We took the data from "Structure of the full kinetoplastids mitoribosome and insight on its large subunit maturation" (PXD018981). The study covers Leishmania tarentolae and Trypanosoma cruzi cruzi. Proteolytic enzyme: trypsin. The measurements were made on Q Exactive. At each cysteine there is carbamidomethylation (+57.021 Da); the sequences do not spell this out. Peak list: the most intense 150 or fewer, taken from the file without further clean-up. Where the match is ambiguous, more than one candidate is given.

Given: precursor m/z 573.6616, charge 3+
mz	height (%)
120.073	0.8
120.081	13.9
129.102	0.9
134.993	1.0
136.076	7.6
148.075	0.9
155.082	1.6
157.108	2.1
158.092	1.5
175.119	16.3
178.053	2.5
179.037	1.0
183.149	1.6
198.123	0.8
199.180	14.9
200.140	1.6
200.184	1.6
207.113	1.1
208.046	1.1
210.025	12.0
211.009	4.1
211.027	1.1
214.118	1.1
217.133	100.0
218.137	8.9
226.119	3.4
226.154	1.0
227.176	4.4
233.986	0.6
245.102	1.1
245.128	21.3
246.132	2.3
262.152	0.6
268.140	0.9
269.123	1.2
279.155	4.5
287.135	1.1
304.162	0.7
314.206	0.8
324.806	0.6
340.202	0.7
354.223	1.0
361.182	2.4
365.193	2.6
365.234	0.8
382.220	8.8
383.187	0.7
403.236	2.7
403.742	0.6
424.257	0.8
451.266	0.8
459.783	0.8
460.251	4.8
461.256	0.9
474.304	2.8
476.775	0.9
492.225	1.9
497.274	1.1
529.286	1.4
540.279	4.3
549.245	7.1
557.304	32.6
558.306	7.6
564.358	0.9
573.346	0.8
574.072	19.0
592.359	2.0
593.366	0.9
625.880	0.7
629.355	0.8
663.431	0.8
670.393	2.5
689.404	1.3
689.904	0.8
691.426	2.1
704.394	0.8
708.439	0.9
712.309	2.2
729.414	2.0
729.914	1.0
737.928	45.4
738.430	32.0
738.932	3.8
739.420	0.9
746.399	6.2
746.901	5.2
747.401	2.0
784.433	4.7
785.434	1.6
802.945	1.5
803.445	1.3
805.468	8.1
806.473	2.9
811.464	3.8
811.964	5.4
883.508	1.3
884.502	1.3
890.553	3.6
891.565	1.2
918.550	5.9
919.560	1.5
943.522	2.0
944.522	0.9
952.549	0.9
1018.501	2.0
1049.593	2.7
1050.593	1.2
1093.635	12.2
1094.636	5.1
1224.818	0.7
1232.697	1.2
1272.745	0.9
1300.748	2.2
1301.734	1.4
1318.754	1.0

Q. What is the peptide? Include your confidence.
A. {"PFPQRPLVNLPGVER": 0.99}

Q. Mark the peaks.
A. y1 (175.119); y2 (304.162); y3 (403.236); y4 (460.251); y5 (557.304); y5++ (279.155); y6 (670.393); y7 (784.433); y8 (883.508); y10 (1093.635); y12++ (689.404); y13++ (737.928); y14++ (811.464); b2 (245.128); b9 (1049.593); y1-H2O (157.108); y1-NH3 (158.092); y2-NH3 (287.135); y5-NH3 (540.279); y11-NH3 (1232.697); y13-NH3++ (729.414); y14-NH3++ (802.945); a2 (217.133); internal PG (155.082); internal PQ-CO (198.123); internal VN (214.118); internal PQ (226.119); internal PQR (382.220); internal PLVN (424.257); internal FPQR (529.286); internal PQRPL (592.359); internal PQRPLV (691.426); F immonium (120.081); a2 13C (218.137); b2 13C (246.132); y4 13C (461.256); y5 13C (558.306); internal PQRPL 13C (593.366); y12++ 13C (689.904); y13-NH3++ 13C (729.914); y13++ 13C (738.430); y13++ 13C2 (738.932); y7 13C (785.434); y14-NH3++ 13C (803.445); y14++ 13C (811.964); b9 13C (1050.593); y10 13C (1094.636)